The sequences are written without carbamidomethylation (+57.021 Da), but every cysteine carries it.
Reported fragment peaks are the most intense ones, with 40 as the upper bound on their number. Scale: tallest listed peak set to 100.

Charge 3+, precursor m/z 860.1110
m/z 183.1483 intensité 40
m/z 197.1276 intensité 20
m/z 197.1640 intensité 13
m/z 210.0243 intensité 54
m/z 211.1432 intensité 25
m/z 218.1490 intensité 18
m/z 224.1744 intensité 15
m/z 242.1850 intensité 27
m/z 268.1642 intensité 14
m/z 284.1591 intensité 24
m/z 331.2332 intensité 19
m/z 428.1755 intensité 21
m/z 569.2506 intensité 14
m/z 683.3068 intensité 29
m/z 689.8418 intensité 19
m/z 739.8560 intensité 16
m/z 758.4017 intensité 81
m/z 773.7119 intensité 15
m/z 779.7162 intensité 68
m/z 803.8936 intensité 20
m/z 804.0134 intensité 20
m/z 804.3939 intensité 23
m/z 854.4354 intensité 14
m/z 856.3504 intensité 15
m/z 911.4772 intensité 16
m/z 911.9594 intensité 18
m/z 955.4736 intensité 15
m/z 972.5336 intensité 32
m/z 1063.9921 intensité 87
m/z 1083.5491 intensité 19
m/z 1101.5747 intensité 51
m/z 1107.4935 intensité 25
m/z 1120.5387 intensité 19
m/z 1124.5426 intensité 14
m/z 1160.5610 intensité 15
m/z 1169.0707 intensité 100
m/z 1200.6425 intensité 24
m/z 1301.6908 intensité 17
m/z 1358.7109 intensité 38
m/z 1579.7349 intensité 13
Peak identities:
m/z 218.1490: y2 +AK
m/z 331.2332: y3 +L
m/z 758.4017: y7
m/z 972.5336: y9 +IT
m/z 1101.5747: y10 +E
m/z 1200.6425: y11 +V
m/z 1301.6908: y12 +T
m/z 1358.7109: y13 +G
m/z 911.9594: y17 2+
m/z 955.4736: y18 2+ +S
m/z 1063.9921: y20 2+ +GC
m/z 1120.5387: y21 2+ +L
m/z 1169.0707: y22 2+ +P
m/z 779.7162: y22 3+
m/z 242.1850: b2 +KL
m/z 1083.5491: b10
m/z 689.8418: b13 2+ +HGT
m/z 803.8936: b15 2+ +VE
m/z 1124.5426: b21 2+
m/z 1160.5610: y22-NH3 2+
m/z 224.1744: b2-H2O
m/z 854.4354: precursor-NH3 3+
m/z 183.1483: internal-LP-CO
m/z 211.1432: internal-LP
m/z 268.1642: internal-PLG
m/z 428.1755: internal-PNTD
m/z 804.3939: b15 2+ isotope
Interpretation: KLPLGCSPETHGTVEITPNTDLAK, confident
Mods: only the fixed ones | Elemental formula: C111H184N30O38S | Calculated monoisotopic mass: 2577.3109 Da | Error: +0.1 ppm | Cleavages seen: 14 of 23 | Protein match: Shugoshin 2A (Sgo2a, Q7TSY8) | Location: 981-1004 | Precursor neutral mass: 2577.311 Da | Residues the ladder does not order: K1-L2, G5-C6, P8-T10, I16-T17, P18-D21, A23-K24

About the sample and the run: Taxonomy: Mus musculus. The sample: strain: E14TG2a embryonic stem cells; material: nuclear extract; genotype: 3xHA-E2F6 expressing; treatment: anti-HA immunoprecipitation. The instrument used was Q Exactive Plus.